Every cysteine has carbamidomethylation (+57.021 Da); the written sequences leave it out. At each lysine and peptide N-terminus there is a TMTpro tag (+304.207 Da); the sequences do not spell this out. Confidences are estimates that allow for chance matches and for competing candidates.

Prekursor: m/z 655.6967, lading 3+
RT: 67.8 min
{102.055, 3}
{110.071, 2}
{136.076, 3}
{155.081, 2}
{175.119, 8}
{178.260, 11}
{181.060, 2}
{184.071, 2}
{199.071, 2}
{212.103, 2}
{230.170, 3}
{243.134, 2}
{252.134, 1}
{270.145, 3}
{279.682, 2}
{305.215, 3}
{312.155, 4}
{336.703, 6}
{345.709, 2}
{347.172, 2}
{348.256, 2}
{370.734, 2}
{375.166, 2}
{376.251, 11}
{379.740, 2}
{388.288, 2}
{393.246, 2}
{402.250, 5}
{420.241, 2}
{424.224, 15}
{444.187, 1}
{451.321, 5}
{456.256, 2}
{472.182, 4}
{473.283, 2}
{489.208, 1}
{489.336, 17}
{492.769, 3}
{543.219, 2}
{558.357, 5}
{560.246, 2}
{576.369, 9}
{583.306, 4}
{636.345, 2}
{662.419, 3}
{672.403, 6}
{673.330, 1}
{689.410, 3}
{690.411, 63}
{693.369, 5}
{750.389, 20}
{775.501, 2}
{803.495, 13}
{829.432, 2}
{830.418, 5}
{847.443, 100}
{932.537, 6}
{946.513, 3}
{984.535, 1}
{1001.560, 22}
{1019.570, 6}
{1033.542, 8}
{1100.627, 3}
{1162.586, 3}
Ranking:
* ALSNLESVPGGYNALR, very high
Precursor mass error: +1.6 ppm; Explained intensity: 81%; Organism: Mus musculus; Neutral mass: 1964.068 Da; Order not shown by the fragments: N13-L15
Fragment annotation: y8 at 847.443 | b4 at 690.411 | b7-H2O at 1001.560 | y7 at 750.389 | b2 at 489.336 | y8++ at 424.224 | b5 at 803.495 | b1 at 376.251 | b3 at 576.369 | y10 at 1033.542 | y1 at 175.119 | b7 at 1019.570 | b6 at 932.537 | b4-H2O at 672.403 | y8-NH3 at 830.418 | y6 at 693.369 | b3-H2O at 558.357 | cleaved tag at 305.215 | Y immonium at 136.076 | a4 at 662.419 | b8-H2O at 1100.627 | y11 at 1162.586 | E immonium at 102.055 | y9 at 946.513 | int(PGGYNA) at 560.246 | int(PG) at 155.081 | y4-NH3 at 456.256 | int(PGG) at 212.103 | a1 at 348.256 | a5 at 775.501 | y5 at 636.345 | int(LE) at 243.134 | y4 at 473.283 | int(PGGY) at 375.166 | int(PGGYN) at 489.208

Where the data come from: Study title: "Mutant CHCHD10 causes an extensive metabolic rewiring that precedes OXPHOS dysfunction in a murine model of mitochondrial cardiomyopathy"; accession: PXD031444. The biological source of the sample is Mus musculus. The enzyme used for digestion was trypsin. Spectra were recorded on Orbitrap Fusion Lumos using HCD fragmentation.